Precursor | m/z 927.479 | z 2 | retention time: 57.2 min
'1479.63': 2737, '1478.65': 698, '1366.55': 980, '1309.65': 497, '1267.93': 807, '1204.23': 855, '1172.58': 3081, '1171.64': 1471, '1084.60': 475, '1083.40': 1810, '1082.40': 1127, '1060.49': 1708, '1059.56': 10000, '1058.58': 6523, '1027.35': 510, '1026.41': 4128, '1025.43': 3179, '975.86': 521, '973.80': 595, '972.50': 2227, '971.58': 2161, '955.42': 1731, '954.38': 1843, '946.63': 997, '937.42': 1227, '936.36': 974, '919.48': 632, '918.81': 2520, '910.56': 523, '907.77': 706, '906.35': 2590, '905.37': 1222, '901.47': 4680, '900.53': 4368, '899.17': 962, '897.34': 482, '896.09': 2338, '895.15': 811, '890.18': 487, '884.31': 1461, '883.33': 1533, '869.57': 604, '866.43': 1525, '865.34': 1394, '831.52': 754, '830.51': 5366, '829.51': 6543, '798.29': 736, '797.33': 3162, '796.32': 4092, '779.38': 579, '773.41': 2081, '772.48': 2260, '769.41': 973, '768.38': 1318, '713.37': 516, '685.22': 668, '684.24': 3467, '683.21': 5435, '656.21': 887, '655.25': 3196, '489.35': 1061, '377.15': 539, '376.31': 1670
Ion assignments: 376.31 (y1 +K[TMT6plex]) | 489.35 (y2 +L) | 772.48 (y4 +PW) | 829.51 (y5 +G) | 900.53 (y6 +A) | 971.58 (y7 +A) | 1058.58 (y8 +S) | 1171.64 (y9 +I) | 683.21 (b5) | 796.32 (b6 +I) | 883.33 (b7 +S) | 954.38 (b8 +A) | 1025.43 (b9 +A) | 1082.40 (b10 +G) | 1478.65 (b13 +PWL) | 779.38 (b6-NH3) | 865.34 (b7-H2O) | 936.36 (b8-H2O) | 768.38 (a6) | 655.25 (a5 or y10²⁺) | 377.15 (y1 isotope)
Shortlist: {"C[Nethylmaleimide]TTDHISAAGPWLK[TMT6plex]": "99%"}
Theoretical neutral mass: 1852.9345 Da
Species: Mus musculus
Measured neutral mass: 1852.943 Da
Residues whose order the peaks leave open: C1-H5, P11-W12

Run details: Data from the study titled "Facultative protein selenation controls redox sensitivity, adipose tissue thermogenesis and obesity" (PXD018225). Derived from Mus musculus. Protein cleavage by trypsin. Spectra were recorded on LTQ Orbitrap Velos using CID fragmentation. Expect fragment mass errors of up to 0.5 m/z.